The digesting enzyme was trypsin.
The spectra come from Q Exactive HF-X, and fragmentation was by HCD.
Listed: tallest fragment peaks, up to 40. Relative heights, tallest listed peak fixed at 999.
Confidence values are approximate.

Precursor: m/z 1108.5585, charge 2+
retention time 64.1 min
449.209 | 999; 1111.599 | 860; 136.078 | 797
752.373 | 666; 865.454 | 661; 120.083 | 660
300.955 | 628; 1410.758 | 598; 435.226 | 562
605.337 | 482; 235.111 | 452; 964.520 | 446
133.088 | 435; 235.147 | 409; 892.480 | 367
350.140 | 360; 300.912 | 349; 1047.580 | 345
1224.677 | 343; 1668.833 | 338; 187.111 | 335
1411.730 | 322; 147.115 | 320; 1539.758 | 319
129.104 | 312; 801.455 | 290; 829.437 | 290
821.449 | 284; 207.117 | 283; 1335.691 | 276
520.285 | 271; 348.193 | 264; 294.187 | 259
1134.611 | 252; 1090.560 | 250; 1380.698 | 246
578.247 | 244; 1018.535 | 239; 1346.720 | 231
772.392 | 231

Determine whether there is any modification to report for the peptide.
Yes, the peptide carries oxidation on M14.

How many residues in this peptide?
Residues: 21.

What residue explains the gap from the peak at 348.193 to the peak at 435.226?
For a gap of 87.033, the match is serine (S), with residue mass 87.032.

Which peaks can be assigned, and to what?
y1 = 147.115, y4 = 348.193, y5 = 435.226, y7 = 605.337, y8 = 752.373, y9 = 865.454, y10 = 964.520, y11 = 1111.599, y12 = 1224.677, y14 = 1410.758, y16 = 1668.833, b2 = 187.111, b4 = 449.209, y1-H2O = 129.104, y9-CH4SO = 801.455, internal SF-CO = 207.117, internal SF = 235.111, internal SFD = 350.140, Imm-F = 120.083

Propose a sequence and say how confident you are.
- VSFDVEEGEIFVIM[+15.9949]GLSGSGK (almost certain, 99%)

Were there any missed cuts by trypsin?
Count: 0.

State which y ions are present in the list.
y1, y4, y5, y7, y8, y9, y10, y11, y12, y14 and y16.